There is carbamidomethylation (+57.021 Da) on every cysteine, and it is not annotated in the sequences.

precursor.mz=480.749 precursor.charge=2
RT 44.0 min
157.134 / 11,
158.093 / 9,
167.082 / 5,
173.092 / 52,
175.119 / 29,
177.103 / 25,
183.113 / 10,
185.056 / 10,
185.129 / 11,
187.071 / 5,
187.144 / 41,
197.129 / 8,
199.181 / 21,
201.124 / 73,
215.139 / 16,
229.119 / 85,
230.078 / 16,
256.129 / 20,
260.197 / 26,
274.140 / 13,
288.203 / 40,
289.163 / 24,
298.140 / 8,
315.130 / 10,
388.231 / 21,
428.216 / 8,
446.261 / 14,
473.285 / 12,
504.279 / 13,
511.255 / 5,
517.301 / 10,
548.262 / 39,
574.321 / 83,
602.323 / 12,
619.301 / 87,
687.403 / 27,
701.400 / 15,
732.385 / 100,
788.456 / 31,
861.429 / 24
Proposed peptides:
* VELACVGGR	99%
Formula: C39H69N13O13S | Theoretical neutral mass: 959.4859 Da | Explained intensity: 48%
Peak annotations: {"internal-LA-CO": 157.134, "y1-NH3+": 158.093, "y1+": 175.119, "internal-LA": 185.129, "a2+": 201.124, "b2+": 229.119, "y3+": 289.163, "y4+": 388.231, "y5+": 548.262, "y6+": 619.301, "y7+": 732.385, "y8+": 861.429}
Another precursor seems to contribute: TATLGAGELK (2+, m/z 480.77): b2+ 173.092, y2+ 260.197, b3+ 274.140, y4+ 446.261, y5+ 517.301, y6+ 574.321, y7+ 687.403, y8+ 788.456

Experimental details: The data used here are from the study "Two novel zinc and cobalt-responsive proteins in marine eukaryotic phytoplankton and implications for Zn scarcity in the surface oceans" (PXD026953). Sample details: organism: Thalassiosira pseudonana; strain: CCMP1335; material: whole cells; treatment: cobalt added (no zinc); time: log phase; medium: EDTA-buffered trace metal seawater medium. Digest: trypsin. Instrument for these spectra: Q Exactive.